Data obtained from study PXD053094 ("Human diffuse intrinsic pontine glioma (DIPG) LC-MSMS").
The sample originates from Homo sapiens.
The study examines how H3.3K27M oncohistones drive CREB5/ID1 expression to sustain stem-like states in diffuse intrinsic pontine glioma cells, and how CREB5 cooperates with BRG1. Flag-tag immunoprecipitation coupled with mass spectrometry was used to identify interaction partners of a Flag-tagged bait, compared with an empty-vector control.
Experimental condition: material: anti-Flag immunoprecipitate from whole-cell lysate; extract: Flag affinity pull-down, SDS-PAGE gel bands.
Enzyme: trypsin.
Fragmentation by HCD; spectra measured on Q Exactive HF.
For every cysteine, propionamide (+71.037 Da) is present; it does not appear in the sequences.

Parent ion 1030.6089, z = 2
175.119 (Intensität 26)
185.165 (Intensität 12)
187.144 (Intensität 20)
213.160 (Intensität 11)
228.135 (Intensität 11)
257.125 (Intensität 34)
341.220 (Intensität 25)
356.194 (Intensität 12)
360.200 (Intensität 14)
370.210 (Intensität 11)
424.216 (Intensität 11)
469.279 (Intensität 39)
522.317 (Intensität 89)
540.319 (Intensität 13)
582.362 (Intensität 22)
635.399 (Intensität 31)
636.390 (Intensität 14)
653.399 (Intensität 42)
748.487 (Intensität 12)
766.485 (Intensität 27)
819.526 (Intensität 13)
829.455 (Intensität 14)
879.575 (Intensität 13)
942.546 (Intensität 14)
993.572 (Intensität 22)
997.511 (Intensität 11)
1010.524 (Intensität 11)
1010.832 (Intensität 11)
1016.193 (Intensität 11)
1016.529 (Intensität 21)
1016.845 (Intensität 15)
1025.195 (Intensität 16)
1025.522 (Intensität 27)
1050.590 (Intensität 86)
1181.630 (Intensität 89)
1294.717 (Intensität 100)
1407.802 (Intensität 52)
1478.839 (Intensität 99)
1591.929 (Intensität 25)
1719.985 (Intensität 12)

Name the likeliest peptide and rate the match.
IVQQIAILMGCAILPHLR
Reliability: 0.90

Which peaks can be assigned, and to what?
m/z 175.119: y1
m/z 185.165: a2
m/z 213.160: b2
m/z 228.135: int(VQ)
m/z 257.125: int(QQ)
m/z 341.220: b3
m/z 356.194: int(VQQ)
m/z 370.210: int(QQI)
m/z 469.279: b4
m/z 522.317: y4
m/z 582.362: b5
m/z 635.399: y5
m/z 653.399: b6
m/z 748.487: y6
m/z 766.485: b7
m/z 819.526: y7
m/z 879.575: b8
m/z 993.572: y8
m/z 1050.590: y9
m/z 1181.630: y10
m/z 1294.717: y11
m/z 1407.802: y12
m/z 1478.839: y13
m/z 1591.929: y14
m/z 1719.985: y15